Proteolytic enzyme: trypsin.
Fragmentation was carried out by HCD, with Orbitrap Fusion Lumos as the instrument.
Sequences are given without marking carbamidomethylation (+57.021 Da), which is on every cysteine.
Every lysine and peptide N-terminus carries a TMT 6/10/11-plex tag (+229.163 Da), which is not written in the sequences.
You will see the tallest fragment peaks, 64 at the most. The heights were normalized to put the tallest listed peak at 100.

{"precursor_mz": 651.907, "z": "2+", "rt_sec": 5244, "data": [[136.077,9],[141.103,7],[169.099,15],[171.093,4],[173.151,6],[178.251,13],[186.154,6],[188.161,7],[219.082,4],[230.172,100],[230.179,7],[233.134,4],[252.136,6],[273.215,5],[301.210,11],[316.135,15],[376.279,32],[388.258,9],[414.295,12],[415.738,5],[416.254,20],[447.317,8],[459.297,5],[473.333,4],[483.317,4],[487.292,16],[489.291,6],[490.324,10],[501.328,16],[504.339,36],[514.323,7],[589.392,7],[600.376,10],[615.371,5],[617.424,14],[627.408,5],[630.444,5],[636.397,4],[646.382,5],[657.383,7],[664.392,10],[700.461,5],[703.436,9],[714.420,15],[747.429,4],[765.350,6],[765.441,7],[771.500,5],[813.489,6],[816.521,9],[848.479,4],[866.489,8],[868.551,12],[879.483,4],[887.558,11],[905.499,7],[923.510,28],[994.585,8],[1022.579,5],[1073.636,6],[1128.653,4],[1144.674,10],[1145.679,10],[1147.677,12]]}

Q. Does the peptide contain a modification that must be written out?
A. No, none.

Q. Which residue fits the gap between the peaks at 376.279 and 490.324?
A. The two peaks differ by 114.045; this matches asparagine (N), residue mass 114.043.

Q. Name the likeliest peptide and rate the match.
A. WALNVNK
Confidence: near certain, 99%

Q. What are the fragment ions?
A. 230.172 is intact tag, 376.279 is y1, 388.258 is a1, 416.254 is b1, 459.297 is a2, 487.292 is b2, 490.324 is y2, 589.392 is y3, 600.376 is b3, 703.436 is y4, 714.420 is b4, 813.489 is b5, 816.521 is y5, 887.558 is y6

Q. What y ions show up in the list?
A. y1, y2, y3, y4, y5 and y6.